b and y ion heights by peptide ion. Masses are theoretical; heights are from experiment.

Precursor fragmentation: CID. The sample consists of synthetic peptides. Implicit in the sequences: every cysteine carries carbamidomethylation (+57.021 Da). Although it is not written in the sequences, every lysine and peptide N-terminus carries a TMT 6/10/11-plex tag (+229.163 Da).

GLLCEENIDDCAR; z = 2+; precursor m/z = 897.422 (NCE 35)
287.192 | 0.10 (b1)
400.276 | 0.25 (b2)
406.187 | 0.77 (y3)
513.360 | 0.30 (b3)
521.214 | 0.85 (y4)
636.241 | 0.12 (y5)
673.390 | 0.19 (b4)
749.325 | 0.07 (y6)
802.433 | 0.36 (b5)
863.368 | 0.32 (y7)
931.476 | 0.34 (b6)
992.410 | 0.23 (y8)
1045.519 | 0.29 (b7)
1121.453 | 0.15 (y9)
1158.603 | 0.25 (b8)
1273.630 | 1.00 (b9)
1281.483 | 0.34 (y10)
1388.656 | 0.81 (b10)
1394.568 | 0.24 (y11)
1507.652 | 0.07 (y12)
1548.687 | 0.06 (b11)
1619.724 | 0.11 (b12)

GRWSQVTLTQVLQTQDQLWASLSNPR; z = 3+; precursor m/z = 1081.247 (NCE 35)
472.269 | 0.04 (b6++)
473.247 | 0.11 (y4)
522.793 | 0.07 (b7++)
579.335 | 0.07 (b8++)
586.331 | 0.11 (y5)
629.372 | 0.07 (b3)
629.859 | 0.04 (b9++)
643.828 | 0.04 (y11++)
673.363 | 0.32 (y6)
693.888 | 0.29 (b10++)
743.422 | 0.43 (b11++)
744.400 | 0.54 (y7)
799.964 | 0.32 (b12++)
844.463 | 0.07 (b5)
863.994 | 0.29 (b13++)
878.952 | 0.07 (y15++)
914.518 | 0.25 (b14++)
930.479 | 0.50 (y8)
943.531 | 0.11 (b6)
978.547 | 0.29 (b15++)
992.516 | 0.07 (y17++)
1036.060 | 1.00 (b16++)
1043.040 | 0.11 (y18++)
1043.563 | 0.43 (y9)
1044.579 | 0.57 (b7)
1100.090 | 0.39 (b17++)
1150.106 | 0.04 (y20++)
1156.632 | 0.71 (b18++)
1157.663 | 0.32 (b8)
1171.622 | 0.39 (y10)
1249.671 | 0.61 (b19++)
1258.711 | 0.07 (b9)
1263.669 | 0.04 (y22++)
1285.190 | 0.57 (b20++)
1286.649 | 0.43 (y11)
1307.185 | 0.07 (y23++)
1328.706 | 0.25 (b21++)
1385.248 | 0.11 (b22++)
1386.769 | 0.11 (b10)
1400.225 | 0.07 (y24++)
1414.707 | 0.21 (y12)
1428.764 | 0.21 (b23++)
1478.275 | 0.14 (y25++)
1485.838 | 0.79 (b11)
1515.755 | 0.29 (y13)
1534.312 | 0.18 (b25++)
1598.922 | 0.11 (b12)
1643.814 | 0.11 (y14)
1726.980 | 0.07 (b13)
1756.898 | 0.11 (y15)

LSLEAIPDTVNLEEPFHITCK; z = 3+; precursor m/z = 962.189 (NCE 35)
343.254 | 0.03 (b1)
376.276 | 0.09 (y1)
430.286 | 0.03 (b2)
444.252 | 0.08 (y5++)
517.786 | 0.01 (y6++)
536.306 | 0.08 (y2)
543.370 | 0.05 (b3)
566.313 | 0.17 (y7++)
630.834 | 0.04 (y8++)
637.354 | 0.45 (y3)
672.413 | 0.17 (b4)
695.355 | 0.03 (y9++)
743.450 | 0.40 (b5)
750.438 | 0.29 (y4)
751.897 | 0.15 (y10++)
808.919 | 0.08 (y11++)
856.534 | 1.00 (b6)
858.453 | 0.09 (y12++)
887.497 | 0.17 (y5)
908.977 | 0.24 (y13++)
953.587 | 0.02 (b7)
1015.017 | 0.39 (y15++)
1034.565 | 0.04 (y6)
1068.065 | 0.12 (b17++)
1068.614 | 0.26 (b8)
1071.559 | 0.08 (y16++)
1107.077 | 0.04 (y17++)
1124.607 | 0.13 (b18++)
1131.618 | 0.50 (y7)
1169.661 | 0.04 (b9)
1171.599 | 0.05 (y18++)
1175.131 | 0.04 (b19++)
1228.141 | 0.02 (y19++)
1255.146 | 0.01 (b20++)
1260.661 | 0.13 (y8)
1268.730 | 0.07 (b10)
1271.657 | 0.07 (y20++)
1382.773 | 0.04 (b11)
1389.703 | 0.09 (y9)
1495.857 | 0.03 (b12)
1502.787 | 0.03 (y10)
1616.830 | 0.04 (y11)
1624.900 | 0.06 (b13)
1753.942 | 0.12 (b14)
1998.063 | 0.02 (b16)

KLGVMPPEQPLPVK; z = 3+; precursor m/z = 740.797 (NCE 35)
286.702 | 0.04 (y3++)
376.276 | 0.10 (y1)
379.270 | 0.05 (b3++)
391.771 | 0.02 (y5++)
428.805 | 0.12 (b4++)
455.800 | 0.01 (y6++)
475.344 | 0.03 (y2)
494.325 | 0.32 (b5++)
542.851 | 0.07 (b6++)
568.847 | 0.02 (y8++)
572.397 | 0.58 (y3)
587.428 | 0.02 (b1)
617.374 | 0.64 (y9++)
655.899 | 0.14 (b8++)
682.894 | 0.05 (y10++)
685.481 | 0.06 (y4)
700.512 | 0.02 (b2)
719.928 | 1.00 (b9++)
757.534 | 0.01 (b3)
768.455 | 0.06 (b10++)
782.534 | 0.53 (y5)
824.997 | 0.50 (b11++)
856.602 | 0.11 (b4)
910.592 | 0.02 (y6)
923.057 | 0.03 (b13++)
987.643 | 0.59 (b5)
1039.635 | 0.02 (y7)
1136.688 | 0.06 (y8)
1233.740 | 0.07 (y9)
1310.791 | 0.03 (b8)
1438.849 | 0.05 (b9)